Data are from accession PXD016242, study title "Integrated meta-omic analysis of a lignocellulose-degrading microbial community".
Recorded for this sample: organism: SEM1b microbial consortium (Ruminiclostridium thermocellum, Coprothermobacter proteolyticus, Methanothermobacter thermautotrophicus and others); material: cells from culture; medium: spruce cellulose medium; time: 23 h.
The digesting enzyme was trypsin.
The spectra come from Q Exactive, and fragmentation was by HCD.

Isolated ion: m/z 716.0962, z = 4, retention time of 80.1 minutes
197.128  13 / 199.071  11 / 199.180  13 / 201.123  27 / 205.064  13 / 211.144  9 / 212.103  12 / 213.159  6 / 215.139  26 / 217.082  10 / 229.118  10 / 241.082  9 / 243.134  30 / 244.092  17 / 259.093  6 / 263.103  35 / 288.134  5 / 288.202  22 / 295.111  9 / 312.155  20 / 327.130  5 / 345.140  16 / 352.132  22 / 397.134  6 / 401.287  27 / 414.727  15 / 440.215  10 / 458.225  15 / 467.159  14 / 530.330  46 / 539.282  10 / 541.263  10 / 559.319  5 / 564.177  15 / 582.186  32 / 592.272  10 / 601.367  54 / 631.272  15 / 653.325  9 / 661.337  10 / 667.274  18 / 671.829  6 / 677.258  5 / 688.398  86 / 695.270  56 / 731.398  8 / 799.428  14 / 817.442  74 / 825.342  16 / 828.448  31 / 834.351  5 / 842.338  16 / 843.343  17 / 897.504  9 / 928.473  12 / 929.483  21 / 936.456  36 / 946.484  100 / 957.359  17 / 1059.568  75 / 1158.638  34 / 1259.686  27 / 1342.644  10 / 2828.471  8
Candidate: M[+15.9949]GFDDIFDTSTGADLTVLEESAELLR - 0.99
Modified residues: oxidation on M1
Formula: C123H193N29O47S
Calculated mass: 2860.3324 Da
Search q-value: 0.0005
Protein match: Hydrogenase, Fe-only (Cthe_0430, A3DCI9)
Protein positions: 261-286
Residues whose order the peaks leave open: M1-G2, T9-L15, L25-R26
What each peak is:
- y8, 946.484
- y6, 688.398
- y9, 1059.568
- y7, 817.442
- b6, 695.270
- y5, 601.367
- y4, 530.330
- internal FD, 263.103
- y10, 1158.638
- b5, 582.186
- internal LE, 243.134
- y3, 401.287
- y11, 1259.686
- internal TV, 201.123
- internal LT, 215.139
- y2, 288.202
- b3, 352.132
- a6, 667.274
- internal GAD, 244.092
- b8, 957.359
- b7 M+1, 843.343
- b7, 842.338
- internal TGAD, 345.140
- b5-H2O, 564.177
- b6-CH4SO, 631.272
- b4, 467.159
- y7-H2O, 799.428
- internal LT-H2O, 197.128
- b2, 205.064
- y8-H2O, 928.473
- internal DT-H2O, 199.071
- internal DI, 229.118
- internal DT, 217.082
- internal EE-H2O, 241.082
- internal VL, 213.159
- internal EE, 259.093
- b6-H2O, 677.258
- b3-CH4SO, 288.134